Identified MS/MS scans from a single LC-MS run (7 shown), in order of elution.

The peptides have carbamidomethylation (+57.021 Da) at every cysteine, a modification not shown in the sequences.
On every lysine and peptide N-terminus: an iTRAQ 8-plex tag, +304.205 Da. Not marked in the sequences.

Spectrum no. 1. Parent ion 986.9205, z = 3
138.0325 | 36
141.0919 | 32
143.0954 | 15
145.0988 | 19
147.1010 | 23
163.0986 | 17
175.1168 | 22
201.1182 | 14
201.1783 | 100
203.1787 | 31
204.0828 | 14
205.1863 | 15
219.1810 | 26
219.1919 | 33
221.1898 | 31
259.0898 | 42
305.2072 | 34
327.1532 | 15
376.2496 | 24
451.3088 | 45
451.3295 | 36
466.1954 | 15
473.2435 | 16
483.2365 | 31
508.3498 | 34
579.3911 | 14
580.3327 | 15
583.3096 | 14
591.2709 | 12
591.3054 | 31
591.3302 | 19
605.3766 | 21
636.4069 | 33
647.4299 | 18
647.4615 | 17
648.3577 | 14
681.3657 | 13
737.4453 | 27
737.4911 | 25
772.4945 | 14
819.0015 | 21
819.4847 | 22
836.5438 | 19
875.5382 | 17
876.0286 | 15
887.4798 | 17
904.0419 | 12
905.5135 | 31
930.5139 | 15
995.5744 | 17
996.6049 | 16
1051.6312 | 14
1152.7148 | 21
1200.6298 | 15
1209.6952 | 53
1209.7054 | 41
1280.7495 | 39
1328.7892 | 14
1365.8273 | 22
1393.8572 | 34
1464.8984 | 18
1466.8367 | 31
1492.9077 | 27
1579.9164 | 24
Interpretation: GSGGKVDALVSGIGTGGTVTGAGK
Est. probability: 90%
Next best: none
Molecular formula: C106[13C]21H220N35[15N]3O41
Precursor mass error: +16.3 ppm
Backbone bonds with an ion: 14 of 23
Annotated peaks: 1209.70 is y11 | 1209.71 is b7 | 1280.75 is b8 | 451.33 is y1 | 1393.86 is b9 | 508.35 is y2 | 636.41 is y4 | 1466.84 is y14 | 737.45 is y5 | 1492.91 is b10 | 1579.92 is b11 | 819.48 is y6-NH3 | 819.00 is b12^2+ | 875.54 is b13^2+ | 1051.63 is y9 | 579.39 is y3 | 904.04 is b14^2+

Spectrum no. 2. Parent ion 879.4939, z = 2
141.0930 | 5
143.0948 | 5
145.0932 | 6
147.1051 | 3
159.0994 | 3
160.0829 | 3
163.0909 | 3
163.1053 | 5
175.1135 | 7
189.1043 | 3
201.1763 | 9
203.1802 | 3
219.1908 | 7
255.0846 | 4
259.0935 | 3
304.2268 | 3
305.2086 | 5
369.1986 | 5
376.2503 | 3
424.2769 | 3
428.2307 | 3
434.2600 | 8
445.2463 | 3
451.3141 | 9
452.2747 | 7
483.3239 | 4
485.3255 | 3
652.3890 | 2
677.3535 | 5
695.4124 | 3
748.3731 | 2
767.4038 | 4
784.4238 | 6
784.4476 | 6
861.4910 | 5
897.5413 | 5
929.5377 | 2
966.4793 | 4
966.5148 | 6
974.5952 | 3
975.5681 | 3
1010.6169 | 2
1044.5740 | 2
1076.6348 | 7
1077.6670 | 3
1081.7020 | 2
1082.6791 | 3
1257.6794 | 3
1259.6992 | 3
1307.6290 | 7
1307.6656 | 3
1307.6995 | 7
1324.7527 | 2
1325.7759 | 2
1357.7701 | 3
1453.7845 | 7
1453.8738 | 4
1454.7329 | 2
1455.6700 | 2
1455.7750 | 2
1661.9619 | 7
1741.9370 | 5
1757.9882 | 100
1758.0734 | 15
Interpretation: EQDALIPLEQAAR
Est. probability: 90%
Next best: none
Molecular formula: C69[13C]7H128N21[15N]O25
Precursor mass error: +6.0 ppm
Backbone bonds with an ion: 5 of 12
Annotated peaks: 434.26 is b1 | 1307.70 is y12-NH3 | 784.42 is y7 | 677.35 is b3 | 767.40 is y7-NH3 | 445.25 is y4 | 428.23 is y4-NH3 | 748.37 is b4 | 1010.62 is y9

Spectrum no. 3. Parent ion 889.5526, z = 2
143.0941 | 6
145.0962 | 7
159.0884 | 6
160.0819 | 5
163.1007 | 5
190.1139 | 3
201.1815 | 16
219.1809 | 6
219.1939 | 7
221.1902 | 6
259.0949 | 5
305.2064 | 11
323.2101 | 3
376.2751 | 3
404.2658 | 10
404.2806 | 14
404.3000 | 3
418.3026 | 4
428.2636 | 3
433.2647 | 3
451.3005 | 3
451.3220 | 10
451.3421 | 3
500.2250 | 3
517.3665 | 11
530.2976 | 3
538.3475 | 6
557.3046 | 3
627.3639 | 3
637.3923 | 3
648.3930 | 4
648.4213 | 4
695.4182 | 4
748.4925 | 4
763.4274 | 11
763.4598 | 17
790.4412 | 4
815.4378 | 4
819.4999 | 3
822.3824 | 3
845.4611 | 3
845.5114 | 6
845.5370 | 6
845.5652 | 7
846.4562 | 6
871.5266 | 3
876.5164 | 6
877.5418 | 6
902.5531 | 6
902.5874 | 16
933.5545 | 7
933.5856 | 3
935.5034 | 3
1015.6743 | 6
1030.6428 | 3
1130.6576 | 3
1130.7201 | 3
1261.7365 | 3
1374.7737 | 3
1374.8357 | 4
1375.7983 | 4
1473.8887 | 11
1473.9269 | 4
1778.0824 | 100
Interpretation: VLMDIGPPLSK
Est. probability: 99%
Next best: none
Molecular formula: C67[13C]14H140N18[15N]2O21S
Precursor mass error: +15.4 ppm
Backbone bonds with an ion: 9 of 10
Source protein: Aminotransferase class I/classII large domain-containing protein (Ahy_A05g025185, A0A444Z767)
Location: 269-279
Annotated peaks: 404.28 is b1 | 517.37 is b2 | 763.43 is b4 | 451.32 is y1 | 933.55 is b6 | 845.54 is y5 | 902.55 is y6 | 876.52 is b5 | 538.35 is y2 | 648.39 is b3 | 748.49 is y4 | 1130.66 is y8 | 1261.74 is y9 | 1374.77 is y10

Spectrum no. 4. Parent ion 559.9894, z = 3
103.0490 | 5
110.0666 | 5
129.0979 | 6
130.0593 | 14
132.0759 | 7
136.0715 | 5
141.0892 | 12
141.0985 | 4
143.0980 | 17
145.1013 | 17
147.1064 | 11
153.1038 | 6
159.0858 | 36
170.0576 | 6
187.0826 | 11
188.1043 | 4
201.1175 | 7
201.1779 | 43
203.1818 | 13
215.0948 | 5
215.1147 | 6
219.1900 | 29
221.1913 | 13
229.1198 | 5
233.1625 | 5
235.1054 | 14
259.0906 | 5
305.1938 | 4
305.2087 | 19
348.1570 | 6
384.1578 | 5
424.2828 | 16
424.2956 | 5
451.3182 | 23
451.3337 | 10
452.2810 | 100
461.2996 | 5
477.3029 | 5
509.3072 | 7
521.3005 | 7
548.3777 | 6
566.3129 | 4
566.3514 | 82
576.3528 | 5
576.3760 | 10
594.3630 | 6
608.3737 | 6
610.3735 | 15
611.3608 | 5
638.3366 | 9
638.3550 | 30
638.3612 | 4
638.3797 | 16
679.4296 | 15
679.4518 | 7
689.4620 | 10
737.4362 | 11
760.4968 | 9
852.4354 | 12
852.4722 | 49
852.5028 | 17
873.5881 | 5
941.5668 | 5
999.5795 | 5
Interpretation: FWVDFIDK
Est. probability: 99%
Next best: none
Molecular formula: C68[13C]14H120N16[15N]2O19
Precursor mass error: +4.5 ppm
Backbone bonds with an ion: 6 of 7
Annotated peaks: 452.28 is b1 | 566.35 is y2 | 451.32 is y1 | 424.28 is a1 | 679.43 is y3 | 737.44 is b3 | 638.36 is b2

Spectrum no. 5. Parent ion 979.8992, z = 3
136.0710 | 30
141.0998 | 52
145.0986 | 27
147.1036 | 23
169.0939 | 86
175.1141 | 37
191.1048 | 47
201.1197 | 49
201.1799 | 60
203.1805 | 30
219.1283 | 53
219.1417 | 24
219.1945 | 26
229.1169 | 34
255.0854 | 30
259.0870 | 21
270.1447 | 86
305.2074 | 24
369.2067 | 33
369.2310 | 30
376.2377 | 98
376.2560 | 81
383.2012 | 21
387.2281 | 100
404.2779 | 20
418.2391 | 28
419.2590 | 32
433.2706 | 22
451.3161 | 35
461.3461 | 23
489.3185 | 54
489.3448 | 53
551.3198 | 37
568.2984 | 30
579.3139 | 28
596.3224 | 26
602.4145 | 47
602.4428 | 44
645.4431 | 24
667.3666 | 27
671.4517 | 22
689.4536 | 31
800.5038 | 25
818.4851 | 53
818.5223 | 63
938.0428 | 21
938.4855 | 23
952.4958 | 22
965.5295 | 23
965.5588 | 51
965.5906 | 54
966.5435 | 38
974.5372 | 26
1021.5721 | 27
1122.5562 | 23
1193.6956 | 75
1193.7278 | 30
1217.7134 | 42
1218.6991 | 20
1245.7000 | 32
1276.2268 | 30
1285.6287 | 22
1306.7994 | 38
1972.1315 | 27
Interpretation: ALLSEFVEIPAENRVPPSTPVPATV
Est. probability: 90%
Next best: none
Molecular formula: C127[13C]7H217N32[15N]O40
Precursor mass error: +20.1 ppm
Backbone bonds with an ion: 9 of 24
Source protein: AAA+ ATPase domain-containing protein (Ahy_A03g010386, A0A445DM32)
Location: 676-700
Annotated peaks: 387.23 is y4 | 270.14 is internal-PAT | 376.26 is b1 | 1193.70 is b8 | 489.34 is b2 | 818.49 is b5 | 965.56 is b6 | 201.12 is y2-H2O | 602.41 is b3 | 369.21 is y4-H2O | 689.45 is b4 | 1276.23 is b21^2+ | 579.31 is internal-PPSTPV | 461.35 is a2 | 965.53 is y10 | 671.45 is b4-H2O

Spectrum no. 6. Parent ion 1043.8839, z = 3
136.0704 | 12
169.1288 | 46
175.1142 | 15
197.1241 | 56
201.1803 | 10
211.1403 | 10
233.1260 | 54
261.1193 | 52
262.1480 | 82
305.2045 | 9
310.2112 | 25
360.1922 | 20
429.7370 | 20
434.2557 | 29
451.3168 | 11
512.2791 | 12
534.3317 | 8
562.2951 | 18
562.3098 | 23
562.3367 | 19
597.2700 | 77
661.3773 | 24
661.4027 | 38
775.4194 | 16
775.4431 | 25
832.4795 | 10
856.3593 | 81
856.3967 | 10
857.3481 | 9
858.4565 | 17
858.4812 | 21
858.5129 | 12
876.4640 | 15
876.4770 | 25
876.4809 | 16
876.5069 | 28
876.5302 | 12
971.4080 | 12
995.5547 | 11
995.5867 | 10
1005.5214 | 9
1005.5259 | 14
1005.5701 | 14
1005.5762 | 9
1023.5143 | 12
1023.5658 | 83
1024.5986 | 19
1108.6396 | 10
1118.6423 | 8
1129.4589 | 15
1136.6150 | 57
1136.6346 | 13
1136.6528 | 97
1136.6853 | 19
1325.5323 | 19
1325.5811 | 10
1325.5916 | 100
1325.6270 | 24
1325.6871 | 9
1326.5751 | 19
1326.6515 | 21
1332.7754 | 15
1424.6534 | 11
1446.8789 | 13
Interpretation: EGAVNTFLPVLPYVPVSADGSDGYDSR
Est. probability: 90%
Next best: none
Molecular formula: C133[13C]7H213N34[15N]O46
Precursor mass error: +22.0 ppm
Backbone bonds with an ion: 14 of 26
Annotated peaks: 1023.57 is b7 | 262.15 is y2 | 856.36 is y8 | 597.27 is y5 | 434.26 is b1 | 876.48 is b6 | 661.38 is b4 | 562.31 is b3 | 360.19 is internal-PYV | 858.46 is b6-H2O | 775.42 is b5 | 1332.78 is b10 | 1129.46 is y11 | 1005.53 is b7-H2O | 1136.63 is b8 | 995.55 is a7 | 1424.65 is y14 | 1108.64 is a8 | 1325.58 is y13 | 1118.64 is b8-H2O | 534.33 is a3

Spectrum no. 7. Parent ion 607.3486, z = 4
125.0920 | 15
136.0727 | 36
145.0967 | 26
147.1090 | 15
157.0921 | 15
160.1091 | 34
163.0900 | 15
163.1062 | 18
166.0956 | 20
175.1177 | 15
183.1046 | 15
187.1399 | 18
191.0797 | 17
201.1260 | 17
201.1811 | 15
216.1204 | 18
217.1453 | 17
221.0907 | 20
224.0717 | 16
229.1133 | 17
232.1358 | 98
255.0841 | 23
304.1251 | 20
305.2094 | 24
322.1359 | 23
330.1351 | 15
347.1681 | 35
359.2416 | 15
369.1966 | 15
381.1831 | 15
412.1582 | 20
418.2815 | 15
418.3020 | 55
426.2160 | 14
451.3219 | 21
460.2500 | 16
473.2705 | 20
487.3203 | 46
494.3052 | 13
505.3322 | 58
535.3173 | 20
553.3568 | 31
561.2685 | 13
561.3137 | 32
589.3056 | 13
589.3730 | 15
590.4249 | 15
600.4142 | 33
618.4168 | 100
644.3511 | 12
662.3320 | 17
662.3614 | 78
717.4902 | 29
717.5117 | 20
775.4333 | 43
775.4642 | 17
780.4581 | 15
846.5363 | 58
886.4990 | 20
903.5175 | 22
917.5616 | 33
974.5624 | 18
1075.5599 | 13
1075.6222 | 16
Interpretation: ISLVEALTGYTAQLTTLDGR
Est. probability: 99%
Next best: none
Molecular formula: C100[13C]7H180N27[15N]O35
Precursor mass error: +11.6 ppm
Backbone bonds with an ion: 12 of 19
Source protein: J domain-containing protein (Ahy_A02g006731, A0A445EB96)
Location: 258-277
Annotated peaks: 618.42 is b3 | 232.14 is y2 | 846.54 is b5 | 505.33 is b2 | 418.30 is b1 | 487.32 is b2-H2O | 775.43 is y7 | 347.17 is y3 | 600.41 is b3-H2O | 917.56 is b6 | 717.49 is b4 | 221.09 is internal-GY | 201.13 is internal-SL | 460.25 is y4 | 590.42 is a3 | 175.12 is y1 | 330.14 is y3-NH3 | 1075.56 is y10

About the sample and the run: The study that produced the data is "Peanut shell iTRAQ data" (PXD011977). The biological material was derived from Arachis hypogaea. The sample: run type: fraction series; material: shell; extract: high-pH reversed-phase peptide fraction; itraq channels: mixed treatment conditions. For digestion, trypsin was used. Acquired on TripleTOF 5600.